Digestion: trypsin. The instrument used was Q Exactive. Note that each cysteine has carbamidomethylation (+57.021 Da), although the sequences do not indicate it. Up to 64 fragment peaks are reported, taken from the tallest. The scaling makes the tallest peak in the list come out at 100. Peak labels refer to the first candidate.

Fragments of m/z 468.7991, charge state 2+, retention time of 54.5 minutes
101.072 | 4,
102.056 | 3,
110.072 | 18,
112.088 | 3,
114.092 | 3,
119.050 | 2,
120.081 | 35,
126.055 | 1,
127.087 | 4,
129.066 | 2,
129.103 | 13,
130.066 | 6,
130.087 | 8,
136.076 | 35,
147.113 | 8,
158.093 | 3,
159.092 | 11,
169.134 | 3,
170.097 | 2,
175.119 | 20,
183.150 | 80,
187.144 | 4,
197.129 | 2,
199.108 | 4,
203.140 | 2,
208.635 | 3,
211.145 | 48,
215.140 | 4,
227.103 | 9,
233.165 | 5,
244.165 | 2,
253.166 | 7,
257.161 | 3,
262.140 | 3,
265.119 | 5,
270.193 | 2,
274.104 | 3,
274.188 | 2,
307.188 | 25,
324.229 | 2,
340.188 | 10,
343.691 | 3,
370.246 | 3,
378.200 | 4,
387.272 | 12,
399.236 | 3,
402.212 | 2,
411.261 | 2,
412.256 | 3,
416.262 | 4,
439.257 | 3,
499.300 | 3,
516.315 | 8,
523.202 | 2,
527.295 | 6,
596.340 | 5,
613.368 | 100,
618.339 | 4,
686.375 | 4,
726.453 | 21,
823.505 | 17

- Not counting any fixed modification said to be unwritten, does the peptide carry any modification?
  No, nothing to report.

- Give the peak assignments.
  102.06 is imm E; 112.09 is imm R-NH3; 158.09 is y1-NH3; 175.12 is y1; 183.15 is a2; 199.11 is PE-CO internal; 211.15 is b2; 227.10 is PE internal; 257.16 is y2-NH3; 274.19 is y2; 307.19 is y5²⁺; 324.23 is b3; 340.19 is LPE internal; 370.25 is y3-NH3; 387.27 is y3; 412.26 is y7²⁺; 439.26 is PELV internal; 516.32 is y4; 596.34 is y5-NH3; 613.37 is y5; 726.45 is y6; 823.51 is y7

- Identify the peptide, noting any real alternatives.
  LPLPELVR
Confidence: 99%
Alternative assignments: -

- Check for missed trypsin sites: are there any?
  No missed sites.